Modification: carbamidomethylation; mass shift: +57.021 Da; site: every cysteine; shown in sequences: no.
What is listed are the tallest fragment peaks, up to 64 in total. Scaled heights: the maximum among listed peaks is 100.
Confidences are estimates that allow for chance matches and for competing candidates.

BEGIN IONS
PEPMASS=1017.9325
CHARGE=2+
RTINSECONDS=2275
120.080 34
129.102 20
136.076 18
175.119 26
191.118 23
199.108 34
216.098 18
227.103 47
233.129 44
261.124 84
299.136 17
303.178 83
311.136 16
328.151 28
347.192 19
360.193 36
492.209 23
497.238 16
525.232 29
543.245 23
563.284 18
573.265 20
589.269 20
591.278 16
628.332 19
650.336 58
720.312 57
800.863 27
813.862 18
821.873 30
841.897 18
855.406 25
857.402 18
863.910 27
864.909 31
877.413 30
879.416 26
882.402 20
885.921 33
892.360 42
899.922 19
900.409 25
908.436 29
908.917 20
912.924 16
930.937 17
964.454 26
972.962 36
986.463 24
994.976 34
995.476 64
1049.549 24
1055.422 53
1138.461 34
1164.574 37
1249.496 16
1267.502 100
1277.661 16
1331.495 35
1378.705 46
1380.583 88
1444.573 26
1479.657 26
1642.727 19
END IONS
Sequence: SGSPYVIEM(ox)YGDMNGDGAR, 0.99
PTMs: oxidation on M9; Formula: C84H127N23O32S2; Cleavages seen: 9 of 18; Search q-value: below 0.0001; Neutral mass: 2033.850 Da
What each peak is:
136.076  imm. Y
175.119  y(1)
303.178  y(3)
311.136  b(4)-H2O
360.193  internal PYV
492.209  b(5)
563.284  a(6)
573.265  b(6)-H2O
589.269  y(6)
591.278  b(6)
720.312  y(7)
892.360  y(9)
1055.422  y(10)
1138.461  y(11)-CH4SO
1267.502  y(12)-CH4SO
1331.495  y(12)
1380.583  y(13)-CH4SO
1444.573  y(13)
1479.657  y(14)-CH4SO
1642.727  y(15)-CH4SO

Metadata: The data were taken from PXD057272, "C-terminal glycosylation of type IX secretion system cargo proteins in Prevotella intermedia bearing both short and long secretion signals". The sample analysed here came from Prevotella intermedia ATCC 25611 = DSM 20706. Conditions of this sample: strain: ATCC 25611; medium: brain-heart infusion and tryptic soy broth with hemin, vitamin K and cysteine; time: 24 h growth. For digestion, trypsin was used. Source instrument: Orbitrap Fusion Lumos.